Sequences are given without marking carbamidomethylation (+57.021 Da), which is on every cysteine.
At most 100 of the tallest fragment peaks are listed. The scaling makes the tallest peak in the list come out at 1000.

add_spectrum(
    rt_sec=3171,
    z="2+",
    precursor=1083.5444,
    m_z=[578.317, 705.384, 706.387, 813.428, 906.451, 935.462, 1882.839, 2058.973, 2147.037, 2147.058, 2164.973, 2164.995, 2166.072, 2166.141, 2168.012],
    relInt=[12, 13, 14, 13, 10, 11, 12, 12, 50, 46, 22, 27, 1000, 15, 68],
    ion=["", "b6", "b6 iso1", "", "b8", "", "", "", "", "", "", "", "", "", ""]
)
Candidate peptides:
- IYTDLVNSGYTGVQATYTAK picked at isotope +1 0.55
- none of these 0.45

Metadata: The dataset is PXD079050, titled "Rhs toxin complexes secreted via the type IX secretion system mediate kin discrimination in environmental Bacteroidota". This sample is of Chryseobacterium nematophagum origin. Conditions of this sample: material: culture supernatant (secreted proteins); time: overnight culture; extract: TCA precipitation. The protein sample was treated with trypsin for digestion. The mass spectrometer was timsTOF HT.